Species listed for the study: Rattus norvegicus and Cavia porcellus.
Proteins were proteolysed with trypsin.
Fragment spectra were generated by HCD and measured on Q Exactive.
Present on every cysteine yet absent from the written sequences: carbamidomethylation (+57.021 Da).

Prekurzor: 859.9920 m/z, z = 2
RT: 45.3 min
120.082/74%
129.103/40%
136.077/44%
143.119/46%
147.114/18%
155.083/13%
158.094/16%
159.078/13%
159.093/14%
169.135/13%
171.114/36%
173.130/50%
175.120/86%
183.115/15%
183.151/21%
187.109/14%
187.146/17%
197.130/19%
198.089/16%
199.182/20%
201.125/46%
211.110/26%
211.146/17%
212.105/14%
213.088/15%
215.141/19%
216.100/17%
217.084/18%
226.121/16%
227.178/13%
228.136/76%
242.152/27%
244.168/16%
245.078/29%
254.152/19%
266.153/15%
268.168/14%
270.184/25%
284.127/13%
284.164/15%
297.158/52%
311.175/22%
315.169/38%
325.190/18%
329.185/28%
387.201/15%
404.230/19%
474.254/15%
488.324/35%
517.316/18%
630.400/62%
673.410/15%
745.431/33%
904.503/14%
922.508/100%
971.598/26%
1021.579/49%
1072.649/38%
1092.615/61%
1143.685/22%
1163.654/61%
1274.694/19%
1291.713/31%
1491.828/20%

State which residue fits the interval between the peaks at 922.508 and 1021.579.
Here the gap is 99.071, a match for valine (V) with its residue mass of 99.068.

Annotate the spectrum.
y1 +R = 175.120 | y4 +SIL = 488.324 | y8 = 922.508 | y9 +V = 1021.579 | y10 +A = 1092.615 | y11 +A = 1163.654 | y12 +Q = 1291.713 | y14 +SL = 1491.828 | b2 +VQ = 228.136 | b3 +S = 315.169 | y1-NH3 = 158.094 | y8-H2O = 904.503 | y12-NH3 = 1274.694 | b2-NH3 = 211.110 | b3-H2O = 297.158 | internal GT = 159.078 | internal SL-CO = 173.130 | internal SL-H2O = 183.115 | internal QS-H2O = 198.089 | internal IL-CO = 199.182 | internal SL = 201.125 | internal QS = 216.100 | internal ES = 217.084 | internal IL = 227.178 | internal LQ = 242.152 | Imm-F = 120.082

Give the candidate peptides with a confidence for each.
1. VQSLQAAVGTFESILR: confident, 99%
Probable co-eluting peptide: GIGTDEATIIDIITQR, charge 2, m/z 858.47; its peaks: b2 = 171.114 | b4 = 329.185 | y3 = 404.230 | y4 = 517.316 | y5 = 630.400 | y6 = 745.431 | y8 = 971.598 | y9 = 1072.649 | y10 = 1143.685